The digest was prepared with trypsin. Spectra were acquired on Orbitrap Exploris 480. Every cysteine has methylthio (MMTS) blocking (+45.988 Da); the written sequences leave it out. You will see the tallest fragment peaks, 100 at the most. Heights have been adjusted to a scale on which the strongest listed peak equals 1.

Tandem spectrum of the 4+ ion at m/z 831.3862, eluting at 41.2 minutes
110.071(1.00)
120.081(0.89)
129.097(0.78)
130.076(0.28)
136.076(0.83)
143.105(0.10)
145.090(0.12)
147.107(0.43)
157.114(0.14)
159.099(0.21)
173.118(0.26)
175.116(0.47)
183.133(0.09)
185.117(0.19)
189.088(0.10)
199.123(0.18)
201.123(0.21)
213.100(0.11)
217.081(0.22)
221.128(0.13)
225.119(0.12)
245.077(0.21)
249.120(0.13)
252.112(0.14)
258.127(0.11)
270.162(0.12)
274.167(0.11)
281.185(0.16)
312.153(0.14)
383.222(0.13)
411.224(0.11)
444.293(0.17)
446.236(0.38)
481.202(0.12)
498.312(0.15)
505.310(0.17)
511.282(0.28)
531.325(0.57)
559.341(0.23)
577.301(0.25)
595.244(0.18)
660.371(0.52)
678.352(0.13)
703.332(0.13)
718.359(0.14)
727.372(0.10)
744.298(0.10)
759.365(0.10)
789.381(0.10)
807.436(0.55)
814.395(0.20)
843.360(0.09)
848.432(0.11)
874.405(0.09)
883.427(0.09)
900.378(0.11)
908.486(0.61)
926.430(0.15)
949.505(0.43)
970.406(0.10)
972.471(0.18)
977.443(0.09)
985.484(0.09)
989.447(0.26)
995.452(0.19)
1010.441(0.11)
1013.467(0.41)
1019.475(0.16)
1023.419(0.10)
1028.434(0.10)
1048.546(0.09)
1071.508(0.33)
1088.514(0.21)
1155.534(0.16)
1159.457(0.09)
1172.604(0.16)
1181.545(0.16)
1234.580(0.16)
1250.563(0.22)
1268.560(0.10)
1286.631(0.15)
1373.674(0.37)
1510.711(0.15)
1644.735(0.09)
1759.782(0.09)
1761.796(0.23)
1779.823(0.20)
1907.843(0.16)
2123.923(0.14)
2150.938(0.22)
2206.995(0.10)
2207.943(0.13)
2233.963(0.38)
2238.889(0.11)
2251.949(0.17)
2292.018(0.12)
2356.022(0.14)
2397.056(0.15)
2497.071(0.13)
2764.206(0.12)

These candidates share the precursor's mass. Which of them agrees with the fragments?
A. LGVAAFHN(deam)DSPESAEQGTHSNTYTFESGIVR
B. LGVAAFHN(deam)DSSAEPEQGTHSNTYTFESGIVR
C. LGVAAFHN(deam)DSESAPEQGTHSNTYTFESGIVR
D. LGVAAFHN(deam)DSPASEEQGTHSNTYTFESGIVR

Option D: LGVAAFHN(deam)DSPASEEQGTHSNTYTFESGIVR. In terms of matched b and y ions, the counts are 17 for A, 17 for B, 17 for C and 19 for D.

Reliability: 85%
Peak assignments: 110.071 [imm. H] | 120.081 [imm. F] | 136.076 [imm. Y] | 908.486 [y8] | 531.325 [y5] | 807.436 [y7] | 660.371 [y6] | 175.116 [y1] | 1013.467 [b10] | 2233.963 [b22-18] | 446.236 [y8-17^2] | 1373.674 [y12] | 1071.508 [y19^2] | 2150.938 [b21] | 1250.563 [b13-18] | 217.081 [internal SE] | 1779.823 [y16-17] | 995.452 [b10-18] | 2251.949 [b22] | 444.293 [y4] | 1019.475 [y18-17^2] | 1181.545 [b12] | 1155.534 [y21^2] | 1172.604 [y10] | 926.430 [b9] | 1286.631 [y11] | 2397.056 [y22] | 1510.711 [y13] | 2123.923 [y19-18] | 2764.206 [y25] | 2292.018 [y21-18] | 1010.441 [b20-17^2] | 189.088 [internal SE-28]